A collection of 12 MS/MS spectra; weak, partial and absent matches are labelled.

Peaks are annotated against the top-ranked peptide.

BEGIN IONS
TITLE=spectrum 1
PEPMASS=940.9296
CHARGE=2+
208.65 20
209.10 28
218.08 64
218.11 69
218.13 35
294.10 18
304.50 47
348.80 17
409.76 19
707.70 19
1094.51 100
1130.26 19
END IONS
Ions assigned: 1094.51 [b9]
Interpretation: DTLYMVWGQGRHM(ox)DR (35%); else DTLYM(ox)VWGQGRHMDR (25%)
Localization is not certain.

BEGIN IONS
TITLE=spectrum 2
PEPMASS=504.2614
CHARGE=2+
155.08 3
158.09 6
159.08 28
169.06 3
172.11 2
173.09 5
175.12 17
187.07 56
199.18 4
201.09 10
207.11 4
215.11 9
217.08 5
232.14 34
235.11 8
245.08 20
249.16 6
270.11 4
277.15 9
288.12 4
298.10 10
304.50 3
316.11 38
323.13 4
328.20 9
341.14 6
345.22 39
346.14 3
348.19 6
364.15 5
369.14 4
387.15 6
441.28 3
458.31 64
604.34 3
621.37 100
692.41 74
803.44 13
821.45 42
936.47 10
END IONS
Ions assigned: 175.12 [y1], 232.14 [y2], 345.22 [y3], 458.31 [y4], 621.37 [y5], 692.41 [y6], 821.45 [y7], 936.47 [y8], 187.07 [b2], 316.11 [b3], 387.15 [b4], 158.09 [y1-NH3], 215.11 [y2-NH3], 328.20 [y3-NH3], 441.28 [y4-NH3], 604.34 [y5-NH3], 803.44 [y7-H2O], 169.06 [b2-H2O], 298.10 [b3-H2O], 369.14 [b4-H2O], 159.08 [a2], 288.12 [a3], 173.09 [int(EA-CO)], 201.09 [int(EA)], 207.11 [int(AY-CO)], 217.08 [int(DE-CO)], 235.11 [int(AY)], 245.08 [int(DE)], 249.16 [int(YL-CO)], 277.15 [int(YL)], 346.14 [int(EAY-H2O)], 348.19 [int(AYL)], 364.15 [int(EAY)]
Interpretation: ADEAYLIGR (99%)
Mods: none; Matched intensity: 96%; Order not fixed by the main ion series: none

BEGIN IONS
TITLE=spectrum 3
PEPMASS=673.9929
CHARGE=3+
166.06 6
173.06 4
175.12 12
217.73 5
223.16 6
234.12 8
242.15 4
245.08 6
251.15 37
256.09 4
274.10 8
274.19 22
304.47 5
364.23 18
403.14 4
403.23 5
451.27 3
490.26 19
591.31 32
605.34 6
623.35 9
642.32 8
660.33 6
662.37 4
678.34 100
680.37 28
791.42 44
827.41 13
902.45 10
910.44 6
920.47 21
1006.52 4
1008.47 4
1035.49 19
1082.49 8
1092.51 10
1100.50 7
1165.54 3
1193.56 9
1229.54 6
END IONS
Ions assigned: 175.12 [y1], 274.19 [y2], 403.23 [y3], 490.26 [y4], 591.31 [y5], 678.34 [y6], 791.42 [y7], 920.47 [y8], 1035.49 [y9], 1092.51 [y10], 1193.56 [y11], 251.15 [b2], 364.23 [b3], 451.27 [b4], 623.35 [b6], 680.37 [b7], 827.41 [b8], 1100.50 [b11], 1229.54 [b12], 660.33 [y6-H2O], 902.45 [y8-H2O], 605.34 [b6-H2O], 662.37 [b7-H2O], 910.44 [b9-H2O], 1082.49 [b11-H2O], 223.16 [a2], 173.06 [int(GD)], 245.08 [int(DE)], 256.09 [int(TGD-H2O)], 274.10 [int(TGD)], 403.14 [int(TGDE)]
Interpretation: LHLSTAGM(ox)TGDELSTSEVR (99%)
Mods: oxidation on M8; Matched intensity: 91%; Order not fixed by the main ion series: L1-H2, T5-A6

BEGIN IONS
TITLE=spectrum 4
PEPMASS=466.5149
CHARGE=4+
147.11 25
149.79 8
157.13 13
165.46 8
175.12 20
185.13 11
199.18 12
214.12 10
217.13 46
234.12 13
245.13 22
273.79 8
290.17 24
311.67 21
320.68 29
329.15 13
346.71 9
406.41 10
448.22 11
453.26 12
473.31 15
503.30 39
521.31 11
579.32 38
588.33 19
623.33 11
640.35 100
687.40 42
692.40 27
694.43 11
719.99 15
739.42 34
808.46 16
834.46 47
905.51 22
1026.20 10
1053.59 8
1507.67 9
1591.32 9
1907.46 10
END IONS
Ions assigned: 175.12 [y1], 640.35 [y5], 320.68 [y5++], 214.12 [y5+++], 739.42 [y6], 473.31 [b4], 311.67 [y5-H2O++]
Interpretation: LFVLLPEQSPVSYSKR (90%)
Mods: none; Matched intensity: 28%; Order not fixed by the main ion series: L1-L4, L5-P10, S12-K15

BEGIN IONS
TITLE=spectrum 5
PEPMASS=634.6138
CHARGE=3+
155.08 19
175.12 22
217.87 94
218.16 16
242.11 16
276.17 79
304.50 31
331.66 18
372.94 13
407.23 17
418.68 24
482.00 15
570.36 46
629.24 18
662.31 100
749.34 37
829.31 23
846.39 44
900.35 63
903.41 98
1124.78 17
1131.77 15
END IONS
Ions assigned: 175.12 [y1], 276.17 [y2], 662.31 [y6], 331.66 [y6++], 749.34 [y7], 846.39 [y8], 903.41 [y9], 829.31 [b7], 900.35 [b8], 155.08 [int(GP)], 242.11 [int(GPS)]
Interpretation: AEHM(ox)ETNAVGPSPSSDTR (90%)
Mods: oxidation on M4; Matched intensity: 63%; Order not fixed by the main ion series: A1-N7, P13-D16

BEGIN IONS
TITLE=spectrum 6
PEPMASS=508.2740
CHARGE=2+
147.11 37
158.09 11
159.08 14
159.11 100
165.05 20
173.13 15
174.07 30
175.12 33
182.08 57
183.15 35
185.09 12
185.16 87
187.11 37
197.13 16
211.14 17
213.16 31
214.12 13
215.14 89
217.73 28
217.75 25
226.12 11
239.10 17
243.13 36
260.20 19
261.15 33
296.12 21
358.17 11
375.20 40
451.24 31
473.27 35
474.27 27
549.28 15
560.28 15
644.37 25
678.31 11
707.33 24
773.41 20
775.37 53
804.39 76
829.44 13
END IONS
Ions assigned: 147.11 [y1], 261.15 [y2], 375.20 [y3], 474.27 [y4], 644.37 [y6], 773.41 [y7], 243.13 [b2], 358.17 [y3-NH3], 215.14 [a2]
Interpretation: LEEGLVNNK (99%)
Mods: none; Matched intensity: 26%; Order not fixed by the main ion series: L1-E2, G4-L5

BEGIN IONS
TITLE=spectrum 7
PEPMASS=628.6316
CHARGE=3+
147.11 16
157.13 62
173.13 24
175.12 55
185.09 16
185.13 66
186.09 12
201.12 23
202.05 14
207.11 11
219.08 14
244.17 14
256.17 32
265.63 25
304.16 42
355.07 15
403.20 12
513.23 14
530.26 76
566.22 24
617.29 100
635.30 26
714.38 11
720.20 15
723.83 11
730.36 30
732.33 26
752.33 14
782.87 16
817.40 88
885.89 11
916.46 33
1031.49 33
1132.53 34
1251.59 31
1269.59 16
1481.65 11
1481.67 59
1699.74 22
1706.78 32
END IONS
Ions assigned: 175.12 [y1], 304.16 [y2], 530.26 [y4], 265.63 [y4++], 617.29 [y5], 730.36 [y6], 817.40 [y7], 916.46 [y8], 1031.49 [y9], 1132.53 [y10], 1269.59 [y11], 635.30 [y11++], 1481.67 [y13], 1699.74 [y15], 885.89 [y16++], 185.13 [b2], 256.17 [b3], 403.20 [b4], 752.33 [b7], 513.23 [y4-NH3], 1251.59 [y11-H2O], 732.33 [y13-H2O++], 1706.78 [y16-CH4SO], 157.13 [a2], 173.13 [int(SL-CO)], 185.09 [int(SP)], 201.12 [int(SL)], 219.08 [int(AM(ox))], 566.22 [int(PDHTD)]
Interpretation: LAAM(ox)PDHTDVSLSPEER (99%)
Mods: oxidation on M4; Matched intensity: 88%; Order not fixed by the main ion series: P5-D6, P14-E15

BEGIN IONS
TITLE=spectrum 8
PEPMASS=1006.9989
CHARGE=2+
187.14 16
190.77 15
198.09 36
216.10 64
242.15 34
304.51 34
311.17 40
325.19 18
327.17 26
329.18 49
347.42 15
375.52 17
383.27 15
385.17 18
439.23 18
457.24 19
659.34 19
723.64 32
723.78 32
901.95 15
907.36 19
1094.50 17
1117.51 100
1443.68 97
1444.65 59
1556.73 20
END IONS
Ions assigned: 907.36 [y7], 1117.51 [y9], 1443.68 [y12], 216.10 [b2], 329.18 [b3], 457.24 [b4], 198.09 [b2-H2O], 311.17 [b3-H2O], 439.23 [b4-H2O], 242.15 [int(IQ)], 327.17 [int(PTQ)]
Interpretation: NTIQLPTQPLNSEEWDK (90%)
Mods: none; Matched intensity: 60%; Order not fixed by the main ion series: N1-T2, P6-Q8, P9-L10, N11-K17

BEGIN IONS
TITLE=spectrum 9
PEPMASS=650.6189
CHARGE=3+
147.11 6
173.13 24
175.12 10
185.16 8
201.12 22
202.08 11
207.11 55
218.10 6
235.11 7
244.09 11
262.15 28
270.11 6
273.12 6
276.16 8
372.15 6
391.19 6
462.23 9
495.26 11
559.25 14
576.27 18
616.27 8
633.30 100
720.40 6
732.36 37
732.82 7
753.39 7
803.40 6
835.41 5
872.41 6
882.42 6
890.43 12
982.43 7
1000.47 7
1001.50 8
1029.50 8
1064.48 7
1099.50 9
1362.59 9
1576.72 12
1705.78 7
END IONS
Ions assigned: 175.12 [y1], 262.15 [y2], 732.36 [y8], 803.40 [y9], 244.09 [b3], 372.15 [b5]
Interpretation: ADGGAASQDESSAAAAAAADSR (90%)
Mods: none; Matched intensity: 18%; Order not fixed by the main ion series: A1-G3, G4-A5, A6-A13, A15-D20

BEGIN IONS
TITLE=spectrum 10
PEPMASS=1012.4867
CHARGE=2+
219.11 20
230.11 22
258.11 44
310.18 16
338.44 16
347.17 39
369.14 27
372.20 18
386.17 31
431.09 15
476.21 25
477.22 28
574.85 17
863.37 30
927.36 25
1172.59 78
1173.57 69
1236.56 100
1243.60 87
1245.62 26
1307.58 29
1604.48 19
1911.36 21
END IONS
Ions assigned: 927.36 [y8], 1236.56 [y11], 219.11 [b2], 347.17 [b3], 476.21 [b4], 863.37 [y8-CH4SO], 386.17 [int(QEQ)]
Interpretation: FAQEQIAPLVSTM(ox)DENSK (90%)
Mods: oxidation on M13; Matched intensity: 34%; Order not fixed by the main ion series: F1-A2, Q5-A7, P8-V10, S11-K18

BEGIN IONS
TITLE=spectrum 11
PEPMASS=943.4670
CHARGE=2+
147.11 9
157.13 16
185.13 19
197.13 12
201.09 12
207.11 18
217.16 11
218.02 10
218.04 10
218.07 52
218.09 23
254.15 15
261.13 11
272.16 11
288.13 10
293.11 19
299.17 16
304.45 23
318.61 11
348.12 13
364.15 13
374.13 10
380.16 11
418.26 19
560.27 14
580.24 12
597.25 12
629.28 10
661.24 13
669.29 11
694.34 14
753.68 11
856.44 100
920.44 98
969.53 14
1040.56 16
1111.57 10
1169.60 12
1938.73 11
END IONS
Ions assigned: 147.11 [y1], 418.26 [y4], 694.34 [y6], 920.44 [y8], 185.13 [b2], 272.16 [b3], 856.44 [y8-CH4SO], 969.53 [y9-CH4SO], 1040.56 [y10-CH4SO], 254.15 [b3-H2O], 157.13 [a2], 364.15 [int(YEA)], 661.24 [int(PEM(ox)ESA)]
Interpretation: LASFYEAAIPEM(ox)ESAIK (90%)
Mods: oxidation on M12; Matched intensity: 49%; Order not fixed by the main ion series: L1-A2, F4-I9, P10-E11, M12-E13, S14-I16

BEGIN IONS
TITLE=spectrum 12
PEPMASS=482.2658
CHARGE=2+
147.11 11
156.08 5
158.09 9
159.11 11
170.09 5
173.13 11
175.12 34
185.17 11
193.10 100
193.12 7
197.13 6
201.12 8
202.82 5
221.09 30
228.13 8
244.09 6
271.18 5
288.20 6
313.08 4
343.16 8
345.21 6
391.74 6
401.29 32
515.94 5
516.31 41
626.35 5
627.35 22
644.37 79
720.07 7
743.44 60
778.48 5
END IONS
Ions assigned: 175.12 [y1], 288.20 [y2], 401.29 [y3], 516.31 [y4], 644.37 [y5], 743.44 [y6], 221.09 [b2], 158.09 [y1-NH3], 271.18 [y2-NH3], 627.35 [y5-NH3], 193.10 [a2], 228.13 [int(VQ)], 244.09 [int(QD)], 343.16 [int(VQD)]
Interpretation: GYVQDLLR (99%)
Mods: none; Matched intensity: 79%; Order not fixed by the main ion series: G1-Y2

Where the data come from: Organism(s): Homo sapiens. Digestion enzyme: trypsin. Instrument used: Q Exactive HF. Charge deconvolution was applied to those fragments whose charge was readable.